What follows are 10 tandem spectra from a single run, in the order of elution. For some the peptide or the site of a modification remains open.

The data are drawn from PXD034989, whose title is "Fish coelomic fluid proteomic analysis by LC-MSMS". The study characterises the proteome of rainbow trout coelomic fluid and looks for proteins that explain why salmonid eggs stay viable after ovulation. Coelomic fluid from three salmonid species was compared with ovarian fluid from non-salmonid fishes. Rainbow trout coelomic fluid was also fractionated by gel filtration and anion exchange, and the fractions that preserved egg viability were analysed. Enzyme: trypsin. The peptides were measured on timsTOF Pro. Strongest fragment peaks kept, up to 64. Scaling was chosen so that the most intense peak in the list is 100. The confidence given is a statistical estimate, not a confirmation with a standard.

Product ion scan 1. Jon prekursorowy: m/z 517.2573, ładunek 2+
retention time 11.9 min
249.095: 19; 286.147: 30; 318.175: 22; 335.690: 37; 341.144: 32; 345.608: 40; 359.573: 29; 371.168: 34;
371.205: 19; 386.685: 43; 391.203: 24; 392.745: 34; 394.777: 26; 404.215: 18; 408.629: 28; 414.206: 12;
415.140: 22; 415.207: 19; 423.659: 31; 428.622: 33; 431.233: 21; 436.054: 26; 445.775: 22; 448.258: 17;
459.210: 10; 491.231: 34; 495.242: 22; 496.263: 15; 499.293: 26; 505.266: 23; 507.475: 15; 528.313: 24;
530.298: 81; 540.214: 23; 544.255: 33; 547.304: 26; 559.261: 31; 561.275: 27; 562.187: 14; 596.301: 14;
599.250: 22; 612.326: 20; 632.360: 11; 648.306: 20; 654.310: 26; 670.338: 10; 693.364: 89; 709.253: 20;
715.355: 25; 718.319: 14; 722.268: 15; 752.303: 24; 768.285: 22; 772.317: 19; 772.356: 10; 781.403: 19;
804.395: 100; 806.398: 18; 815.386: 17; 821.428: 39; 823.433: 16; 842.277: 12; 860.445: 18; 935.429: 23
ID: DPQYVAGQR (prob. 0.80)
Matched peaks: y2-NH3 at 286.147, b3 at 341.144, y4-NH3 at 414.206, y4 at 431.233, y5 at 530.298, y6 at 693.364, y7-NH3 at 804.395, y7 at 821.428

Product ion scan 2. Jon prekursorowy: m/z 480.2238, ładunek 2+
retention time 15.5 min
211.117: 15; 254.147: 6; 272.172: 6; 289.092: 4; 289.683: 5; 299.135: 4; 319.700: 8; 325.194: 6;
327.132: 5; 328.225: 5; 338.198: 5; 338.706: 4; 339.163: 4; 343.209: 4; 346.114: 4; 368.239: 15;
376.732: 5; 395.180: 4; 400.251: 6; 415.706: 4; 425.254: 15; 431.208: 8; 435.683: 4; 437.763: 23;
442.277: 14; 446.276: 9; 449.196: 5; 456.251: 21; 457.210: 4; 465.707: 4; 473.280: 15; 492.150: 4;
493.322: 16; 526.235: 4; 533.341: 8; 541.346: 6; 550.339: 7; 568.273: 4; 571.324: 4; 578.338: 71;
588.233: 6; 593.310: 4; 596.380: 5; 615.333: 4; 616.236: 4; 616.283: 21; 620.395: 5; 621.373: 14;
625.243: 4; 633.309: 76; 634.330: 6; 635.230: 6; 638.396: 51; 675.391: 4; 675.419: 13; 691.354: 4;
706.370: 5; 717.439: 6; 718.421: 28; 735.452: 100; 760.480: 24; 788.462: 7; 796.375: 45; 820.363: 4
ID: YYC[Carbamidomethyl]QGLR (prob. 0.45)
Matched peaks: a2 at 299.135, b2 at 327.132, y4-NH3 at 456.251, y4 at 473.280, y5-NH3 at 616.283, y5 at 633.309, y6 at 796.375

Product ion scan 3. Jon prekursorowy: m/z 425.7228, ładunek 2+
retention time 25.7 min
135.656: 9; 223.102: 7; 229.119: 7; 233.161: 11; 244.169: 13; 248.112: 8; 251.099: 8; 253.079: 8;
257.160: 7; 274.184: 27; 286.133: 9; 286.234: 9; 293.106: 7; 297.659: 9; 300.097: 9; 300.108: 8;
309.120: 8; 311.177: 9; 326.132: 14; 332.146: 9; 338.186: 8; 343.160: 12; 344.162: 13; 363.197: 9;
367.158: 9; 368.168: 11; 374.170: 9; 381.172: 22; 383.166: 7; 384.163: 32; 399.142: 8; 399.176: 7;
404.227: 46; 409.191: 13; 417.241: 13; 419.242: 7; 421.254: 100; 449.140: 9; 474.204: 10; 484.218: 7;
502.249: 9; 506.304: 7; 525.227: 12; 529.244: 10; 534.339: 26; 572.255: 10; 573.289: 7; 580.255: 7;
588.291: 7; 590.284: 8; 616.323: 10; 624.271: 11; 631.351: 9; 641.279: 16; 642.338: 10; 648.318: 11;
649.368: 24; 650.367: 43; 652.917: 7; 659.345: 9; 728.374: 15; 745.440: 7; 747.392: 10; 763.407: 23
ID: SNDIFVR (prob. 0.95)
Mods: none; Backbone bonds with an ion: 5 of 6
Matched peaks: y2-NH3 at 257.160, y2 at 274.184, internal-NDI at 343.160, y3-NH3 at 404.227, y3 at 421.254, y4 at 534.339, y5-H2O at 631.351, y5 at 649.368, y6 at 763.407

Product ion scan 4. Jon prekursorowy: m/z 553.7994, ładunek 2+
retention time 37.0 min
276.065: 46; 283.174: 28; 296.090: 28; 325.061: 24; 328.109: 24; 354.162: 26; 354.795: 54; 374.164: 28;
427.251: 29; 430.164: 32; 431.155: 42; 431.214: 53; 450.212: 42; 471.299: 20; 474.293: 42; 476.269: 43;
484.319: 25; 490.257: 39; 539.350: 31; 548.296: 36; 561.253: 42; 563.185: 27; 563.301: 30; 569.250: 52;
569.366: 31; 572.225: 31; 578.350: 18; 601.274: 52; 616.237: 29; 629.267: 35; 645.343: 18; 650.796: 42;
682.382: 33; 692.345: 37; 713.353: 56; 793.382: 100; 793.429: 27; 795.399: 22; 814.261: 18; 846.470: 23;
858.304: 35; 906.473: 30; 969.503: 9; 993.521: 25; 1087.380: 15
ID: LSLTESEISK (prob. 0.98)
Mods: none; Backbone bonds with an ion: 5 of 9
Matched peaks: y4 at 476.269, y5 at 563.301, y6 at 692.345, y7 at 793.382, y8 at 906.473

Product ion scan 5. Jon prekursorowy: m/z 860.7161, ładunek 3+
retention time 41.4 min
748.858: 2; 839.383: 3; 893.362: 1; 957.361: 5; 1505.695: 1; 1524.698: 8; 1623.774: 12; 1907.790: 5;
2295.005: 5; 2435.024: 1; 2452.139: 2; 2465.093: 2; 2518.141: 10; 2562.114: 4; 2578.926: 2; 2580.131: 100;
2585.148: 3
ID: DGITASKPEGTGWSHVPM[Oxidation]C[Carbamidomethyl]M[Oxidation]QMK (prob. 0.20) or DGITASKPEGTGWSHVPM[Oxidation]C[Carbamidomethyl]MQM[Oxidation]K (prob. 0.20) or DGITASKPEGTGWSHVPMC[Carbamidomethyl]M[Oxidation]QM[Oxidation]K (prob. 0.20)
The site of the modification is ambiguous.
Matched peaks, assuming the first: prec-CH4SO^3 at 839.383, y7-CH4SO at 893.362, y7 at 957.361, b15 at 1524.698, b16 at 1623.774, y16 at 1907.790, y20 at 2295.005, y22 at 2465.093, prec at 2580.131

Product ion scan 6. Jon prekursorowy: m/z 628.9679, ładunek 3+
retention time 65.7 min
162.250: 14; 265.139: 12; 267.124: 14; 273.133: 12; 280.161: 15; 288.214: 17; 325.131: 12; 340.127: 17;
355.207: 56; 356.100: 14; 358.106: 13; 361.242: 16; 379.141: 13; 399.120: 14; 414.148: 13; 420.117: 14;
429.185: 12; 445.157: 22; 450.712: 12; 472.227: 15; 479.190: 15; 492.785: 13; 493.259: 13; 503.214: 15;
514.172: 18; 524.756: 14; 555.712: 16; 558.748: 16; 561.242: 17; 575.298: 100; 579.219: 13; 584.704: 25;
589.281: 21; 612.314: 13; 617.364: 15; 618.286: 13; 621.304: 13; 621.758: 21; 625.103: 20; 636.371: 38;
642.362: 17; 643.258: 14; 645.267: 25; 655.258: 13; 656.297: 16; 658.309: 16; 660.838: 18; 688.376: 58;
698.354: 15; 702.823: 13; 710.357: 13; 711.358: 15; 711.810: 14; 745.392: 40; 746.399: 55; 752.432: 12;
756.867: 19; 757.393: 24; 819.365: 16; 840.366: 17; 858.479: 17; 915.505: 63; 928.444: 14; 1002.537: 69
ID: SLEWM[Oxidation]GYSGLGLGYHAK (prob. 0.90)
Mods: oxidation on M5; Backbone bonds with an ion: 7 of 16
Matched peaks: y3 at 355.207, internal-GYHA at 429.185, y10-NH3^2 at 493.259, y5 at 575.298, b5-H2O at 645.267, b6-CH4SO at 656.297, y6 at 688.376, y7 at 745.392, b7-CH4SO at 819.365, y8 at 858.479, y9 at 915.505, y10 at 1002.537

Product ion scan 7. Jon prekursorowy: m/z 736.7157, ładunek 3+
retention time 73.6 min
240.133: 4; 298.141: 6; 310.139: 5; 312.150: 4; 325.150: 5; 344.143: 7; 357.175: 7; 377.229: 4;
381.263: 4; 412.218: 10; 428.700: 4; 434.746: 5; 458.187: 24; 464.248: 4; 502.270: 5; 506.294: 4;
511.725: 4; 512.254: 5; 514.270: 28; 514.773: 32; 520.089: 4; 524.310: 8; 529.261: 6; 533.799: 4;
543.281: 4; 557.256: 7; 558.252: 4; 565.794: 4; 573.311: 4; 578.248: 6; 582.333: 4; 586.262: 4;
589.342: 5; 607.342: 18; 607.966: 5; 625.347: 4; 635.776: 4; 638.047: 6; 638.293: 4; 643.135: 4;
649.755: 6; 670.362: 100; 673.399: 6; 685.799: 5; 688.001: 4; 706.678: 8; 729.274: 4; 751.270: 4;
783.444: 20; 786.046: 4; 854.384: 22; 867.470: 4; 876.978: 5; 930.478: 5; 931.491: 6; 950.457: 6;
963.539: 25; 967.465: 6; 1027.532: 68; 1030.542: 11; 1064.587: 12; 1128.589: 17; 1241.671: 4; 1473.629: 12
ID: NVEDVPAEIITPM[Oxidation]IPAQGAAR (prob. 0.99)
Mods: oxidation on M13; Backbone bonds with an ion: 11 of 20
Matched peaks: internal-PAE at 298.141, b3-H2O at 325.150, internal-VED at 344.143, b4 at 458.187, y5 at 502.270, y10^2 at 514.270, y10^2+i at 514.773, internal-PAEII at 524.310, a5 at 529.261, b5 at 557.256, y6 at 573.311, y7 at 670.362, y8 at 783.444, b8 at 854.384, y17-NH3^2 at 867.470, y9 at 930.478, b9-NH3 at 950.457, y10-CH4SO at 963.539, b9 at 967.465, y10 at 1027.532, y11-CH4SO at 1064.587, y11 at 1128.589, y12 at 1241.671

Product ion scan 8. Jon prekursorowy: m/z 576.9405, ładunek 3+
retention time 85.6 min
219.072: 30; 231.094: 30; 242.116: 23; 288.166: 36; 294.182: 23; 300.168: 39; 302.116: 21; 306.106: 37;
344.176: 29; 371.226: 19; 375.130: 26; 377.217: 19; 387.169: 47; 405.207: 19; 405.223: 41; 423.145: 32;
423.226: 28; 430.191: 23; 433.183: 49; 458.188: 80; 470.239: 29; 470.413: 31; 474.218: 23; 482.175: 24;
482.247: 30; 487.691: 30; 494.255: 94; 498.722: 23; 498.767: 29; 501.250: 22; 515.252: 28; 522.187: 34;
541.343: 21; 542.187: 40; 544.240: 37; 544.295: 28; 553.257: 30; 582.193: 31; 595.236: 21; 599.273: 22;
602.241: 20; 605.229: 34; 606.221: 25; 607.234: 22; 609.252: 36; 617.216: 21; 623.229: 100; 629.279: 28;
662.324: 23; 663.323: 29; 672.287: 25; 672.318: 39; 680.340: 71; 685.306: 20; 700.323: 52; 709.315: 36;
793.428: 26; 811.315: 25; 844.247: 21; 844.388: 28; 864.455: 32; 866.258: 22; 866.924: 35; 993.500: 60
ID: M[Oxidation]ASSETIEAIWAEFK (prob. 0.99)
Mods: oxidation on M1; Backbone bonds with an ion: 10 of 14
Matched peaks: y2 at 294.182, b3 at 306.106, b4-H2O at 375.130, y3-H2O at 405.207, y3 at 423.226, b5-CH4SO at 458.188, y4 at 494.255, b5 at 522.187, a6 at 595.236, b6-H2O at 605.229, b6 at 623.229, y5-H2O at 662.324, y5-NH3 at 663.323, b7-CH4SO at 672.318, y5 at 680.340, y6 at 793.428, y7 at 864.455, y8 at 993.500

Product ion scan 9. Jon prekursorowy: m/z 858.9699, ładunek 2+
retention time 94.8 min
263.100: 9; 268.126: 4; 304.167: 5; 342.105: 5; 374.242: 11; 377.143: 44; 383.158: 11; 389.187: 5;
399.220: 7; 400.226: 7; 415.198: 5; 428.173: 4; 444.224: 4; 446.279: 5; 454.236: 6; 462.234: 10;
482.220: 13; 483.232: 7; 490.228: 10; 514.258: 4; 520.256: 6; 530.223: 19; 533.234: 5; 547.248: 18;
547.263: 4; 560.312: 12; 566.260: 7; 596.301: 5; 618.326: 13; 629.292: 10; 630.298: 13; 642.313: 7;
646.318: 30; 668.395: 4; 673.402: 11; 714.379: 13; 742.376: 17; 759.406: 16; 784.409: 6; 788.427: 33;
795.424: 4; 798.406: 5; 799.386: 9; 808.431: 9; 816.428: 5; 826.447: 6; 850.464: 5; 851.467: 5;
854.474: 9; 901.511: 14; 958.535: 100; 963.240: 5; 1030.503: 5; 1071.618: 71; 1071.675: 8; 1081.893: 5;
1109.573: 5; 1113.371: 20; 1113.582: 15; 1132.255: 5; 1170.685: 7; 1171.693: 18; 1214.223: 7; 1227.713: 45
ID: FDNIGVLGLDLWQVK (prob. 0.75) or FDNIGVIGLDLWQVK (prob. 0.20)
These differ only by I and L, which have the same mass.
Matched peaks, assuming the first: b2 at 263.100, y3 at 374.242, b3 at 377.143, internal-LGLD at 399.220, internal-DLW at 415.198, a4 at 462.234, b4 at 490.228, b5-NH3 at 530.223, b5 at 547.248, y4 at 560.312, a6 at 618.326, b6-NH3 at 629.292, b6 at 646.318, y5 at 673.402, b7-NH3 at 742.376, b7 at 759.406, y6 at 788.427, b8-H2O at 798.406, b8-NH3 at 799.386, b8 at 816.428, prec-NH3^2 at 850.464, y7 at 901.511, y8 at 958.535, y9 at 1071.618, y10 at 1170.685, y11 at 1227.713

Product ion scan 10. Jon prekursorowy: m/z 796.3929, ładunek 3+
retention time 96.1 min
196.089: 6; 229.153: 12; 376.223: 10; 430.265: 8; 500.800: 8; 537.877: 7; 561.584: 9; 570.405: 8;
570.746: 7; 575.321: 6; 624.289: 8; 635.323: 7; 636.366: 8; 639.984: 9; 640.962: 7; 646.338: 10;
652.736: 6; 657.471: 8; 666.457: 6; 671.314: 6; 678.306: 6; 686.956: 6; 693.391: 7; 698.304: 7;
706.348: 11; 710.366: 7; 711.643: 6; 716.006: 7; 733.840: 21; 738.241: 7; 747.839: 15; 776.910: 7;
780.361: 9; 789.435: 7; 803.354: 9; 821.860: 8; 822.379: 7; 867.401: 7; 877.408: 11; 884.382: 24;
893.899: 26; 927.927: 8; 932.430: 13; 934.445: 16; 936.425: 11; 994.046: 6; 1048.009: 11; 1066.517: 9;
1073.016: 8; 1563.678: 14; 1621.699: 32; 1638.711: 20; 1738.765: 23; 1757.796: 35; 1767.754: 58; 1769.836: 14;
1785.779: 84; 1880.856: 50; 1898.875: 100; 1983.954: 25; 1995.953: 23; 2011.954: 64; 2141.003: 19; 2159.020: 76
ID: LVHDDKM[Oxidation]NYNTFSGFLLFPI (prob. 0.50)
Matched peaks: y2 at 229.153, y3 at 376.223, b12^2 at 747.839, b15-H2O^2 at 884.382, b13-H2O at 1563.678, b14-NH3 at 1621.699, b14 at 1638.711, a15 at 1757.796, b15-H2O at 1767.754, b15 at 1785.779, b16-H2O at 1880.856, b16 at 1898.875, a17 at 1983.954, b17 at 2011.954, b18-H2O at 2141.003, b18 at 2159.020